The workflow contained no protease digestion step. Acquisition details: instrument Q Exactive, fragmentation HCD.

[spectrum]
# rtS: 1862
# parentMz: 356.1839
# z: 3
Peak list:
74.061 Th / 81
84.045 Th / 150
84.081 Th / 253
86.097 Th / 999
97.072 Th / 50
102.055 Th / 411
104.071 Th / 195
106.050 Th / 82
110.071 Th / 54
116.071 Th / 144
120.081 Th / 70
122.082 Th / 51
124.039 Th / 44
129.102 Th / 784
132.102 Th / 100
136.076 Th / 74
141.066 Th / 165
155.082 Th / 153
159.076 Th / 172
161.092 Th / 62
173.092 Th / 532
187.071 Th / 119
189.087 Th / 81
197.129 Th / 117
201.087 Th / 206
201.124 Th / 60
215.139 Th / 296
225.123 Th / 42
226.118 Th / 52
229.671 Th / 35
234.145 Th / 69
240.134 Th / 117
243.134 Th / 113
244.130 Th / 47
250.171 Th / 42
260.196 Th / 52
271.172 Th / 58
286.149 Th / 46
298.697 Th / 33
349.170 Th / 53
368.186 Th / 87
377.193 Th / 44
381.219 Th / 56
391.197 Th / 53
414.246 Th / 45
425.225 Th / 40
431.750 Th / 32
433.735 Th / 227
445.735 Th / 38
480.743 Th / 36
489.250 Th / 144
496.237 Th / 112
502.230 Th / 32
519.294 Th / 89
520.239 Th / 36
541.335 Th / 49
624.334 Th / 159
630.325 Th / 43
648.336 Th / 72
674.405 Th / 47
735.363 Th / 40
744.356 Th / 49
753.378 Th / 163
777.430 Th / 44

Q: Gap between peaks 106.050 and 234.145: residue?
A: Subtraction gives 128.095, which matches the residue mass of lysine (K) (128.095).

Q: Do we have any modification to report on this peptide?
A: No modifications to list.

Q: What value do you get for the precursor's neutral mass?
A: The calculation (m/z − 1.00728) × 3 returns 1065.530 Da.

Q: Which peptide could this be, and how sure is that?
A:
1. AEIEKFDKS | very high, 99%

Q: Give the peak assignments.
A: 84.045 [immonium E-H2O], 84.081 [immonium K-NH3], 86.097 [immonium L/I], 102.055 [immonium E], 106.050 [y1], 120.081 [immonium F], 173.092 [a2], 201.087 [b2], 234.145 [y2], 349.170 [y3], 368.186 [y6-H2O++], 377.193 [y6++], 391.197 [int. KFD], 425.225 [y7-NH3++], 433.735 [y7++], 489.250 [y8-H2O++], 496.237 [y4], 519.294 [int. KFDK], 520.239 [int. EKFD], 624.334 [y5], 735.363 [y6-H2O], 753.378 [y6]

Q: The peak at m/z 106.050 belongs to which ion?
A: The ion observed at m/z 106.050 is y1. It represents the last residue (S), charge 1+.